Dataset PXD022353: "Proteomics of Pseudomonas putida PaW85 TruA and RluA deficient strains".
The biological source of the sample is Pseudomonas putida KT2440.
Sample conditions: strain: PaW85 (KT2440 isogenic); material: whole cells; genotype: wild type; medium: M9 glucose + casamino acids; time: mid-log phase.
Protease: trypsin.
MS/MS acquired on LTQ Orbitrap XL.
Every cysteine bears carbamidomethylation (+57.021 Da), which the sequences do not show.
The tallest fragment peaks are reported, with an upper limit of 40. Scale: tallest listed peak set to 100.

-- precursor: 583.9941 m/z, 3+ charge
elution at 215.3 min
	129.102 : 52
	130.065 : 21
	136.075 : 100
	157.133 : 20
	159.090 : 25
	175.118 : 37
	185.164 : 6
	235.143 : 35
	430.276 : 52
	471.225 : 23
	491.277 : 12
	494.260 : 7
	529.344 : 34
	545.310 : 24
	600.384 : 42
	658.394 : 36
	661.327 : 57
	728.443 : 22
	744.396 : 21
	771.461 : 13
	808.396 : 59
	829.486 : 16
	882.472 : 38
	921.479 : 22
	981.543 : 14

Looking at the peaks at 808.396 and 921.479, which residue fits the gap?
The spacing of 113.083 matches leucine or isoleucine (L/I), whose residue mass is 113.084.

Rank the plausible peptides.
#1 RLEFDFITQAVAIAR 99%

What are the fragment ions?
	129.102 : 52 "none"
	130.065 : 21 "none"
	136.075 : 100 "none"
	157.133 : 20 "none"
	159.090 : 25 "none"
	175.118 : 37 "y1"
	185.164 : 6 "none"
	235.143 : 35 "none"
	430.276 : 52 "y4"
	471.225 : 23 "none"
	491.277 : 12 "none"
	494.260 : 7 "y13^3+"
	529.344 : 34 "y5"
	545.310 : 24 "none"
	600.384 : 42 "y6"
	658.394 : 36 "none"
	661.327 : 57 "b5"
	728.443 : 22 "y7"
	744.396 : 21 "b13-17^2+"
	771.461 : 13 "none"
	808.396 : 59 "b6"
	829.486 : 16 "y8"
	882.472 : 38 "none"
	921.479 : 22 "b7"
	981.543 : 14 "none"